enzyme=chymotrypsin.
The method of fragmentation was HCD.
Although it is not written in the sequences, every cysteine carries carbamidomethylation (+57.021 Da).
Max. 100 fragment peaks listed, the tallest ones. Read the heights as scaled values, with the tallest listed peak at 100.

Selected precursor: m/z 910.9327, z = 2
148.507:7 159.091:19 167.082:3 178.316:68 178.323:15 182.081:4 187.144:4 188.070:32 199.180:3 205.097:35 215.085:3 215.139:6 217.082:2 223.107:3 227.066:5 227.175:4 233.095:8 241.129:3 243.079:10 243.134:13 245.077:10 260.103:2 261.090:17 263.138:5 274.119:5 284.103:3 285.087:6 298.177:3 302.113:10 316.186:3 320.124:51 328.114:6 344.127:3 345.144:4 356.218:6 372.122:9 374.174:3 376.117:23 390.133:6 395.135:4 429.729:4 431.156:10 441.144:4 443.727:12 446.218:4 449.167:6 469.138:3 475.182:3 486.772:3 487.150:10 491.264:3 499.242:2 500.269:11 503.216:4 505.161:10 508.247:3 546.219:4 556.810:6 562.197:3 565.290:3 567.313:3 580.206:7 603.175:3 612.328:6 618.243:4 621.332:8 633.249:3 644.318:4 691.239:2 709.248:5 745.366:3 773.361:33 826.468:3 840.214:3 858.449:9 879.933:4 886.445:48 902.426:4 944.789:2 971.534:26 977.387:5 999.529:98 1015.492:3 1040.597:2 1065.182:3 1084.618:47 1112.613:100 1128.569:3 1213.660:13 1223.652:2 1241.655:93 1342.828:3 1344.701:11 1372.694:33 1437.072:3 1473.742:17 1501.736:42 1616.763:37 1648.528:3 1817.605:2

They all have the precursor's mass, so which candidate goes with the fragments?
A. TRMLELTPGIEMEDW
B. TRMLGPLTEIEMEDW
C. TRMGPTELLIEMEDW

C fits best.

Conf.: very strong, 99%
Peak identities: 205.097 y1, 320.124 y2, 449.167 y3, 580.206 y4, 709.248 y5, 446.218 b4, 644.318 b6, 773.361 b7, 886.445 b8, 443.727 b8++, 999.529 b9, 500.269 b9++, 1112.613 b10, 556.810 b10++, 1241.655 b11, 621.332 b11++, 1372.694 b12, 1501.736 b13, 1616.763 b14, 302.113 y2-H2O, 431.156 y3-H2O, 562.197 y4-H2O, 691.239 y5-H2O, 241.129 b2-NH3, 491.264 b9-H2O++, 1223.652 b11-H2O, 612.328 b11-H2O++, 745.366 a7, 858.449 a8, 971.534 a9, 1084.618 a10, 1213.660 a11, 1344.701 a12, 1473.742 a13, 902.426 precursor-NH3++, 199.180 internal LL-CO, 215.139 internal EL-CO, 217.082 internal ED-CO, 227.066 internal ED-H2O, 227.175 internal LL, 233.095 internal EM-CO, 243.079 internal EM-H2O, 243.134 internal EL, 245.077 internal ED, 261.090 internal EM, 356.218 internal ELL, 372.122 internal EME-H2O, 374.174 internal IEM, 376.117 internal MED, 390.133 internal EME, 503.216 internal IEME, 505.161 internal EMED, 159.091 immonium W